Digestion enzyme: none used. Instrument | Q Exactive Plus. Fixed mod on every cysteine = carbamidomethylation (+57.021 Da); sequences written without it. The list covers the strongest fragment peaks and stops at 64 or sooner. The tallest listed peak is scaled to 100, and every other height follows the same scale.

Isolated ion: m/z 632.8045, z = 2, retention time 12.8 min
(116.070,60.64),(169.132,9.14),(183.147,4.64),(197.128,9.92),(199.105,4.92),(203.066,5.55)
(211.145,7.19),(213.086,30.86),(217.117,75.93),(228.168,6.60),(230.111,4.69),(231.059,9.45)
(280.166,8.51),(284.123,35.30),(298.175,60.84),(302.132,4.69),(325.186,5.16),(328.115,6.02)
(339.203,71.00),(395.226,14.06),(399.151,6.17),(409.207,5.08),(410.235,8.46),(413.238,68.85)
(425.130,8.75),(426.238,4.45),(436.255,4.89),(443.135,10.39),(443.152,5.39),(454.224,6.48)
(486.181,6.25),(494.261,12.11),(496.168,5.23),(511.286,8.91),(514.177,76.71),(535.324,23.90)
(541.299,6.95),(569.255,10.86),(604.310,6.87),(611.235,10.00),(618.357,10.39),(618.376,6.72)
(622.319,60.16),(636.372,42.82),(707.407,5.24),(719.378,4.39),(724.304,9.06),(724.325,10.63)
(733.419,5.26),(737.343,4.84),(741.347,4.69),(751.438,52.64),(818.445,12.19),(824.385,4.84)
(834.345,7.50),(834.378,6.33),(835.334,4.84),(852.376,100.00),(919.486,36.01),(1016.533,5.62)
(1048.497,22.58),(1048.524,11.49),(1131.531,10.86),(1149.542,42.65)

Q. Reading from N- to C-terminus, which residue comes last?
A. Proline, i.e. P.

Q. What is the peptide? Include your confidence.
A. DDPDAPLQPVTP, probability 0.99

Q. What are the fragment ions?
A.
mz,ion
116.070,y1
169.132,int(PV-CO)
197.128,int(PV)
199.105,y2-H2O
203.066,a2
211.145,int(PL)
213.086,int(DP)
217.117,y2
231.059,b2
284.123,int(PDA)
298.175,y3-H2O
325.186,int(QPV)
328.115,b3
339.203,int(PLQ)
395.226,y4-H2O
399.151,int(DPDA)
413.238,y4
425.130,b4-H2O
426.238,int(QPVT)
436.255,int(PLQP)
443.135,b4
486.181,a5
494.261,int(PDAPL)
496.168,b5-H2O
514.177,b5
535.324,int(PLQPV)
541.299,y5
611.235,b6
622.319,int(PDAPLQ)
636.372,y6-H2O
724.325,b7
733.419,y7-H2O
751.438,y7
824.385,a8
834.378,b8-H2O
835.334,b8-NH3
852.376,b8
919.486,y9-H2O
1016.533,y10-H2O
1048.497,b10
1131.531,b11-H2O
1149.542,b11

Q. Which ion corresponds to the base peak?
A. m/z 852.376 represents b8, namely the first 8 residues (DDPDAPLQ), charge 1+.

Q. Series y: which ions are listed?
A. y1, y2, y4, y5 and y7.